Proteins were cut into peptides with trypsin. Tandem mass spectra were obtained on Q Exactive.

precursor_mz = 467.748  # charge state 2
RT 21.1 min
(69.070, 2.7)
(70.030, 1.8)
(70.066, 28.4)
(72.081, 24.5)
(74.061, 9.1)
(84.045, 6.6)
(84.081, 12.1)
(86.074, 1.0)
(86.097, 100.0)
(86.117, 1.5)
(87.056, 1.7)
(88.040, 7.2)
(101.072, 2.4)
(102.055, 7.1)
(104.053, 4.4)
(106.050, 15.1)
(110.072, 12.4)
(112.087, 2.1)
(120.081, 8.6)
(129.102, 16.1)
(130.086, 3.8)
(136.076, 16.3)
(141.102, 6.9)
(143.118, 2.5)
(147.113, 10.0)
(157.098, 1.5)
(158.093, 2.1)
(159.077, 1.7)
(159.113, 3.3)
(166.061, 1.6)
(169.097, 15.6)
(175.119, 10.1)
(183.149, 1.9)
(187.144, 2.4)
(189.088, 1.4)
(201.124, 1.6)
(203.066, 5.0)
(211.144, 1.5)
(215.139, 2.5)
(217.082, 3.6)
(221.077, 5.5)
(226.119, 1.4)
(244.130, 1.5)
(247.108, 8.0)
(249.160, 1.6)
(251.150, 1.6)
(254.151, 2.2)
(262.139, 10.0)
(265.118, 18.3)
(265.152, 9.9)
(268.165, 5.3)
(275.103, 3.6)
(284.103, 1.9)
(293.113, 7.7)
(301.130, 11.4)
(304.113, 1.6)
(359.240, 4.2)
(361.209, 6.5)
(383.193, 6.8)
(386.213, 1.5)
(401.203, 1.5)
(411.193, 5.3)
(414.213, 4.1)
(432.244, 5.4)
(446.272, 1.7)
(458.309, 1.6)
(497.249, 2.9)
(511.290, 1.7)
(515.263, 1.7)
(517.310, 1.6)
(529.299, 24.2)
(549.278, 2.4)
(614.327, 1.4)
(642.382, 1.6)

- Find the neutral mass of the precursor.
  Neutral mass: 933.481 Da; formula: (m/z − 1.00728) × 2.

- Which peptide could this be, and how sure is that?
  EYIPAVDK
Est. probability: 99%

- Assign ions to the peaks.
  immonium P (70.066), immonium V (72.081), immonium E-H2O (84.045), immonium K-NH3 (84.081), immonium L/I (86.097), immonium D (88.040), a1 (102.055), y1-H2O (129.102), y1-NH3 (130.086), immonium Y (136.076), PA-CO internal (141.102), y1 (147.113), PA internal (169.097), IP-CO internal (183.149), IP internal (211.144), y2-H2O (244.130), y2 (262.139), a2 (265.118), y5 2+ (265.152), PAV internal (268.165), b2-H2O (275.103), b2 (293.113), y3 (361.209), PAVD internal (383.193), y4 (432.244), y5-H2O (511.290), y5 (529.299), y6 (642.382)

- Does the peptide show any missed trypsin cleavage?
  None.

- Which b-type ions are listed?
  b2.